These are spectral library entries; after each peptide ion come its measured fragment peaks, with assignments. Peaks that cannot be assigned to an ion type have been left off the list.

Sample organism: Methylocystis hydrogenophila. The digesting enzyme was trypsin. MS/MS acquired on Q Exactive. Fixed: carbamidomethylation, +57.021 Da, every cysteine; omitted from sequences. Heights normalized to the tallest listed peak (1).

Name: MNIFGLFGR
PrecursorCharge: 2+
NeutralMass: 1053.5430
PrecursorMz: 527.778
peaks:
86.0971 [0.88] (imm. L/I)
104.0533 [0.58] (imm. M)
120.0811 [0.30] (imm. F)
175.1194 [0.16] (y1)
200.1395 [0.12] (int. NI-28)
228.1344 [0.07] (int. NI)
229.0641 [0.11] (b2-17)
246.0908 [1.00] (b2)
359.1744 [0.12] (b3)
379.2061 [0.05] (y3)
549.3144 [0.57] (y5)
696.3829 [0.85] (y6)
809.4643 [0.31] (y7)
923.5129 [0.19] (y8)
Confidence: near certain